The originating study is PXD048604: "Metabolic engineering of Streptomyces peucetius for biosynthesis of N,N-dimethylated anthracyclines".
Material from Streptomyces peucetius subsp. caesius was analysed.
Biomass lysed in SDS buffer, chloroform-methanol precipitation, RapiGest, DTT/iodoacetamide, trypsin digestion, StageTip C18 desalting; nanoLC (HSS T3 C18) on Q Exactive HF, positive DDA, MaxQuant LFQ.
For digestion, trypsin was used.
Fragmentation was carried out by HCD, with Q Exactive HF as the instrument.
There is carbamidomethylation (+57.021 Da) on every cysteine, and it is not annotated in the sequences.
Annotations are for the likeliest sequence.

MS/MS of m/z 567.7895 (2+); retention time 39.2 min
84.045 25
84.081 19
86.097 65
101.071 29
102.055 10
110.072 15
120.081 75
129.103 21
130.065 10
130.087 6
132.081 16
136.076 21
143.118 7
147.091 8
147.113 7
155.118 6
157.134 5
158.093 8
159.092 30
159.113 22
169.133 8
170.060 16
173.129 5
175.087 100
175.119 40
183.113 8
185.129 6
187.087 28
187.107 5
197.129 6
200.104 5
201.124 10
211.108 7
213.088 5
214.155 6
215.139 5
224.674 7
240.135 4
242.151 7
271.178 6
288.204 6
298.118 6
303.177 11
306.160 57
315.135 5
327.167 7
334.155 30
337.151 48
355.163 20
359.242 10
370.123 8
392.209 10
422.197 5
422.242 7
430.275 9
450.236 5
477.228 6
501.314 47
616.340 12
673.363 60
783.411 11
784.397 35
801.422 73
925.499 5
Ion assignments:
175.119 y1 +R
288.204 y2 +L
359.242 y3 +A
430.275 y4 +A
501.314 y5 +A
616.340 y6 +D
673.363 y7 +G
801.422 y8 +Q
334.155 b2 +FW
158.093 y1-NH3
271.178 y2-NH3
783.411 y8-H2O
784.397 y8-NH3
392.209 y8-H2O 2+
306.160 a2
157.134 int(AL-CO)
185.129 int(AL)
84.045 immonium Q-NH3
86.097 immonium L/I
101.071 immonium Q
120.081 immonium F
159.092 immonium W
Top candidate: FWQGDAAALR
How sure: 99%
Mods: none; Elemental formula: C52H75N15O14; Bonds covered: 8 of 9; Source protein: Isoleucine--tRNA ligase (ileS, A0ABY6I3Z1); Location: 734-743; Organism: Streptomyces peucetius; Precursor neutral mass: 1133.564 Da; Residues whose order the peaks leave open: F1-W2